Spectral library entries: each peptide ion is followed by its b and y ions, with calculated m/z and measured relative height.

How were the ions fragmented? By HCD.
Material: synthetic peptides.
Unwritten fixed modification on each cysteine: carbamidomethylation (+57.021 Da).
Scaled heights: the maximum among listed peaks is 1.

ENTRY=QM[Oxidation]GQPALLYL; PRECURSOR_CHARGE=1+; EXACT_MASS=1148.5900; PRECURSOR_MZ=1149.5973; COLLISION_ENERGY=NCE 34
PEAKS
276.101|0.195 (b2)
295.165|0.169 (y2)
333.123|1.000 (b3)
461.181|0.416 (b4)
558.234|0.052 (b5)
629.271|0.117 (b6)
689.423|0.273 (y6)
742.355|0.156 (b7)
855.439|0.143 (b8)
$$$$

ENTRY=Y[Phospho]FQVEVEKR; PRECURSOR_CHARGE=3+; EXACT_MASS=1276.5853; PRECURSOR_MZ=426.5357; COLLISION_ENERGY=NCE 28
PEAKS
175.119|0.460 (y1)
266.166|0.270 (y4++)
303.214|0.670 (y2)
330.687|0.210 (y5++)
380.222|0.470 (y6++)
391.105|0.190 (b2)
432.257|0.610 (y3)
444.251|0.300 (y7++)
517.785|0.310 (y8++)
519.164|0.170 (b3)
531.325|0.640 (y4)
660.367|1.000 (y5)
759.436|0.580 (y6)
$$$$

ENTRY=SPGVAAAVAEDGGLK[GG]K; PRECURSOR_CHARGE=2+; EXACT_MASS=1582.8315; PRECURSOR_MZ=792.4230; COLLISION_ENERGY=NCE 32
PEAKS
147.113|0.070 (y1)
185.092|0.140 (b2)
242.114|0.590 (b3)
341.182|0.360 (b4)
389.251|0.270 (y2)
412.219|0.240 (b5)
483.256|0.200 (b6)
554.293|0.300 (b7)
559.356|0.080 (y4)
616.378|0.350 (y5)
653.362|0.170 (b8)
724.399|0.050 (b9)
731.405|0.200 (y6)
748.907|0.090 (y15++)
860.447|0.240 (y7)
931.484|0.820 (y8)
968.468|0.050 (b11)
1030.553|0.610 (y9)
1101.590|0.640 (y10)
1172.627|0.720 (y11)
1243.664|1.000 (y12)
1342.733|0.060 (y13)
1399.754|0.130 (y14)
$$$$

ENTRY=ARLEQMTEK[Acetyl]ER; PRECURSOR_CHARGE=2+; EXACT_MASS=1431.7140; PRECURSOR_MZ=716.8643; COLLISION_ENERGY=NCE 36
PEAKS
175.119|1.000 (y1)
228.146|0.270 (b2)
304.162|0.140 (y2)
341.230|0.040 (b3)
470.272|0.470 (b4)
474.267|0.480 (y3)
598.331|0.170 (b5)
603.310|0.210 (y4)
681.346|0.050 (y10++)
704.357|0.540 (y5)
729.371|0.210 (b6)
830.419|0.210 (b7)
835.398|0.580 (y6)
959.461|0.730 (b8)
963.456|0.790 (y7)
1092.499|0.710 (y8)
1129.567|0.270 (b9)
1205.583|0.740 (y9)
1258.610|0.330 (b10)
$$$$

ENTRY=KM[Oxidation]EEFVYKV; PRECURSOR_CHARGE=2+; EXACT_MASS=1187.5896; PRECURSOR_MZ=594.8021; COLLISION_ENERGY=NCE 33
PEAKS
118.086|0.077 (y1)
246.181|1.000 (y2)
276.138|0.115 (b2)
405.180|0.077 (b3)
409.245|0.385 (y3)
508.313|0.077 (y4)
534.223|0.192 (b4)
655.381|0.077 (y5)
681.291|0.462 (b5)
780.360|1.000 (b6)
784.424|0.038 (y6)
913.467|0.154 (y7)
943.423|0.654 (b7)
1060.502|0.115 (y8)
$$$$

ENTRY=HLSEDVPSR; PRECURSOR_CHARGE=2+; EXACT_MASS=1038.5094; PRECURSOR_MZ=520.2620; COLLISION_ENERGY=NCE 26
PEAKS
175.119|0.030 (y1)
251.150|0.860 (b2)
338.182|0.040 (b3)
359.204|0.080 (y3)
458.272|0.340 (y4)
467.225|0.020 (b4)
573.299|0.060 (y5)
582.252|0.180 (b5)
681.320|0.050 (b6)
702.342|0.070 (y6)
789.374|1.000 (y7)
902.458|0.270 (y8)
$$$$

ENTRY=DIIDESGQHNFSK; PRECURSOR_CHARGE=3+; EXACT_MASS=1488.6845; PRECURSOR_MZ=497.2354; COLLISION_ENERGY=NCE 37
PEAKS
147.113|0.370 (y1)
229.118|1.000 (b2)
234.145|0.500 (y2)
316.661|0.050 (y5++)
381.213|0.160 (y3)
409.201|0.100 (y7++)
452.717|0.320 (y8++)
495.256|0.390 (y4)
517.239|0.090 (y9++)
574.752|0.270 (y10++)
631.294|0.100 (y11++)
632.315|0.520 (y5)
672.297|0.060 (b12++)
760.374|0.050 (y6)
817.395|0.330 (y7)
904.427|0.590 (y8)
1033.470|0.200 (y9)
1148.497|0.310 (y10)
$$$$

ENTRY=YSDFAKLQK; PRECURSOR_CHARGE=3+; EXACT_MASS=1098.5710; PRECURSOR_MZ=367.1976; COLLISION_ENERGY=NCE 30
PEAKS
147.113|0.520 (y1)
194.631|0.010 (y3++)
251.103|0.100 (b2)
258.679|0.060 (y4++)
275.171|0.270 (y2)
294.197|0.110 (y5++)
366.130|0.070 (b3)
367.732|0.740 (y6++)
388.255|0.580 (y3)
425.245|0.340 (y7++)
468.761|0.480 (y8++)
516.350|0.530 (y4)
587.388|1.000 (y5)
734.456|0.640 (y6)
849.483|0.090 (y7)
$$$$

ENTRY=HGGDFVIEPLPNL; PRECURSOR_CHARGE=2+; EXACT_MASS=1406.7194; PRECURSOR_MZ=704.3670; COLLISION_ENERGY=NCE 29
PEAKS
132.102|0.010 (y1)
246.145|0.100 (y2)
343.198|1.000 (y3)
363.682|0.020 (b7++)
367.136|0.020 (b4)
428.203|0.030 (b8++)
456.282|0.020 (y4)
476.730|0.020 (b9++)
514.204|0.040 (b5)
553.334|0.080 (y5)
613.273|0.140 (b6)
682.377|0.020 (y6)
726.357|0.150 (b7)
855.400|0.310 (b8)
952.452|0.040 (b9)
1065.536|0.430 (b10)
$$$$

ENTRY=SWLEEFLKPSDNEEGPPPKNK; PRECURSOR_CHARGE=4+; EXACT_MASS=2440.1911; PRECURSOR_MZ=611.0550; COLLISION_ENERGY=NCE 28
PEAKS
147.113|0.070 (y1)
261.156|0.070 (y2)
274.119|0.640 (b2)
340.708|0.140 (y6++)
369.219|0.120 (y7++)
387.203|0.050 (b3)
433.740|0.070 (y8++)
470.228|0.030 (y13+++)
486.303|0.050 (y4)
555.283|0.070 (y10++)
583.356|0.170 (y5)
599.644|0.060 (y16+++)
642.658|0.100 (y17+++)
656.312|0.020 (y12++)
685.672|0.290 (y18+++)
704.839|0.310 (y13++)
723.367|1.000 (y19+++)
737.430|0.490 (y7)
768.886|0.110 (y14++)
825.428|0.050 (y15++)
866.473|0.260 (y8)
898.963|0.080 (y16++)
963.484|0.180 (y17++)
1028.005|0.030 (y18++)
1408.670|0.020 (y13)
$$$$

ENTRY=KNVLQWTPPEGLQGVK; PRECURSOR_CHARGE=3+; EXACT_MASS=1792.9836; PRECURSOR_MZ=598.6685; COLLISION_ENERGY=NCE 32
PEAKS
147.113|0.070 (y1)
243.145|0.020 (b2)
292.182|0.010 (b5++)
303.203|0.020 (y3)
342.214|0.040 (b3)
385.221|0.020 (b6++)
414.235|0.200 (y8++)
431.261|0.030 (y4)
435.745|0.030 (b7++)
455.298|0.070 (b4)
462.761|1.000 (y9++)
544.345|0.010 (y5)
583.356|0.210 (b5)
601.367|0.090 (y6)
730.409|0.080 (y7)
769.436|0.120 (b6)
824.446|0.020 (b15++)
827.462|0.490 (y8)
870.483|0.160 (b7)
924.515|0.820 (y9)
1025.563|0.020 (y10)
$$$$

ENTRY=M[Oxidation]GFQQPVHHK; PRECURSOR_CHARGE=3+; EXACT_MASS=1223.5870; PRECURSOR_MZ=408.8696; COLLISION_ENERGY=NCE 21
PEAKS
147.113|0.110 (y1)
205.064|0.120 (b2)
284.172|0.140 (y2)
309.180|0.600 (y5++)
352.133|0.180 (b3)
373.209|0.130 (y6++)
421.231|0.360 (y3)
437.238|0.340 (y7++)
480.191|0.210 (b4)
510.772|0.370 (y8++)
520.299|0.080 (y4)
539.283|1.000 (y9++)
608.250|0.200 (b5)
617.352|0.840 (y5)
745.410|0.060 (y6)
$$$$